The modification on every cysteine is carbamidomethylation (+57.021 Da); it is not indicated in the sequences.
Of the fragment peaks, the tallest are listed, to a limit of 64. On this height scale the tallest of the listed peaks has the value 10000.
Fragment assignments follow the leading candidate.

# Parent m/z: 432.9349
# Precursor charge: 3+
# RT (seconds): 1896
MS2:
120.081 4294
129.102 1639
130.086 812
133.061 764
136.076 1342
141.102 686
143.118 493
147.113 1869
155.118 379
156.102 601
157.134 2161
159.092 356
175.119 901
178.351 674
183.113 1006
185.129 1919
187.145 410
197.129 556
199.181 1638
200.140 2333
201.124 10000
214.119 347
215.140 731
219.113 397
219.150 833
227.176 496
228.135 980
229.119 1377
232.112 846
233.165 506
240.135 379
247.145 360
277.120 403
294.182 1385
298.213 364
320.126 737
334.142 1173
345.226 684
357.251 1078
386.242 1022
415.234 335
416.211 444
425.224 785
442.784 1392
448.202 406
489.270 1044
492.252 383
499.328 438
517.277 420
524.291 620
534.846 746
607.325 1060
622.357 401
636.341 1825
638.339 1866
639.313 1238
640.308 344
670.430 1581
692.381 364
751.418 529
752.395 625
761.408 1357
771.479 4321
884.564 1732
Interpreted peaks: 147.113 [y1 +K]; 357.251 [y3 +PI]; 670.430 [y6 +GQK]; 771.479 [y7 +T]; 386.242 [y7++]; 884.564 [y8 +I]; 442.784 [y8++]; 499.328 [y9++ +L]; 534.846 [y10++ +A]; 229.119 [b2 +DI]; 129.102 [y1-H2O]; 130.086 [y1-NH3]; 201.124 [a2]; 298.213 [int IAL]; 415.234 [int TGQK]
Proposed peptides:
#1 DIALITGQKPIK (confident, 99%)
Mods: none; Theoretical neutral mass: 1295.7813 Da; Mass error: +1.2 ppm; Matched intensity: 39%; Bonds covered: 7 of 11; Source protein: Large ribosomal subunit protein uL5c (RPL5, O04603); Protein positions: 111-122; Order not shown by the fragments: D1-I2, G7-K9, P10-I11
Another precursor seems to contribute: NLNVMFK, charge 2, m/z 433.23; its peaks: 228.135 [b2]; 294.182 [y2]; 425.224 [y3]; 524.291 [y4]; 638.339 [y5]; 751.418 [y6]

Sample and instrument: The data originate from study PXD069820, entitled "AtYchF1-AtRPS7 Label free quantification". Organism of origin: Arabidopsis thaliana. Sample conditions: material: whole seedlings; time: 11 days old. Proteins were digested with trypsin. For these measurements the instrument was Orbitrap Fusion Lumos and fragmentation was done by HCD.